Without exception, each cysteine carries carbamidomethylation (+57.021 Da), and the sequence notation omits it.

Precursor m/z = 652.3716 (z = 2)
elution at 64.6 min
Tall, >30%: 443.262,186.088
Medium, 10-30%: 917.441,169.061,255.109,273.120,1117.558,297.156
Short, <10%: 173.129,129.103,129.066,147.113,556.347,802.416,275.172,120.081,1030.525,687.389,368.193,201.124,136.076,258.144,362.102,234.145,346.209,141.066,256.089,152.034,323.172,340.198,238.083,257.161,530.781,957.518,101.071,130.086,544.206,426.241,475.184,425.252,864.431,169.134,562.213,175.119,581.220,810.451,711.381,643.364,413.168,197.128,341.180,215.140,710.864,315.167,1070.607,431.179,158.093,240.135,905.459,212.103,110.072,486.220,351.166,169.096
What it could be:
1) RTQVPEVFLSK (prob. 90%)
Modified residues: none
Molecular formula: C59H98N16O17
Theoretical neutral mass: 1302.7296 Da
Share of listed intensity explained: 10%
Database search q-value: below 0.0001
Source protein: Vitamin D-binding protein (Gc, P21614)
Protein's organism: Mus musculus
Precursor neutral mass: 1302.729 Da
Explained peaks:
101.071  imm Q
120.081  imm F
129.103  y1-H2O+
130.086  y1-NH3+
147.113  y1+
234.145  y2+
643.364  prec-H2O++
711.381  b6+
810.451  b7+
957.518  b8+
1070.607  b9+

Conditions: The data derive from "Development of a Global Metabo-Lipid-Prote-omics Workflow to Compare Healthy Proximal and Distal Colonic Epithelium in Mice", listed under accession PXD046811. The sample under study is from Mus musculus. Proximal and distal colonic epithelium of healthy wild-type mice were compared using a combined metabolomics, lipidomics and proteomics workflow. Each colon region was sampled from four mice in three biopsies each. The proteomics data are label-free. Experimental condition: genotype: wild type; health: healthy. Proteins were proteolysed with trypsin. Precursors were fragmented using HCD; instrument: Q Exactive HF-X.